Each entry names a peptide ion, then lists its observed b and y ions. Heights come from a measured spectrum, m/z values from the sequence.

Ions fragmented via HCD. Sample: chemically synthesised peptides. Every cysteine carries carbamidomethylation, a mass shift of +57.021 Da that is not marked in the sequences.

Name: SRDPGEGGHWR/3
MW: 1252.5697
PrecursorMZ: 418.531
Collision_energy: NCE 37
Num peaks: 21
175.119 61 y1
180.087 3 b3(2+)
228.614 4 b4(2+)
244.140 11 b2
249.632 46 y3(2+)
257.124 4 b5(2+)
278.143 10 y4(2+)
306.654 18 y5(2+)
359.167 100 b3
361.198 80 y2
399.686 4 y7(2+)
448.212 5 y8(2+)
498.257 23 y3
513.242 69 b5
555.279 17 y4
612.300 47 y5
642.284 8 b6
699.306 5 b7
741.343 10 y6
756.327 13 b8
798.364 13 y7

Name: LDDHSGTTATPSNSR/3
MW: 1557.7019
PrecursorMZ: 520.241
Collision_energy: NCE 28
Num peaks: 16
175.119 2 y1
262.151 3 y2
280.643 46 y5(2+)
331.167 9 y6(2+)
376.194 3 y3
449.699 5 b9(2+)
463.226 11 y4
500.223 11 b10(2+)
560.279 100 y5
661.326 14 y6
723.316 7 y14(2+)
726.305 3 b7
732.363 3 y7
827.353 6 b8
898.390 18 b9
999.438 6 b10

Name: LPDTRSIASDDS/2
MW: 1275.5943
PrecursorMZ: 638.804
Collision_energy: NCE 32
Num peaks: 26
106.050 21 y1
211.144 14 b2
221.077 58 y2
326.171 7 b3
335.680 11 b6(2+)
336.104 10 y3
392.222 4 b7(2+)
423.136 14 y4
427.219 3 b4
427.740 7 b8(2+)
471.256 1 b9(2+)
494.173 11 y5
528.770 12 b10(2+)
582.262 85 y11(2+)
583.320 7 b5
586.283 28 b11(2+)
670.352 45 b6
783.436 34 b7
850.390 7 y8
854.473 55 b8
941.505 26 b9
951.438 63 y9
1056.532 44 b10
1066.465 82 y10
1163.517 100 y11
1171.559 18 b11

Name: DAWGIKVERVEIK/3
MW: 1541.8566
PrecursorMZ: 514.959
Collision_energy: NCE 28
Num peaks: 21
147.113 11 y1
187.071 15 b2
260.197 30 y2
322.708 2 y5(2+)
373.151 5 b3
387.229 1 y6(2+)
430.172 7 b4
436.764 3 y7(2+)
500.811 14 y8(2+)
528.285 1 b9(2+)
543.256 2 b5
557.353 9 y9(2+)
585.864 100 y10(2+)
642.341 40 b11(2+)
644.409 1 y5
678.904 78 y11(2+)
698.883 12 b12(2+)
714.422 2 y12(2+)
773.452 2 y6
872.520 2 y7
1000.615 1 y8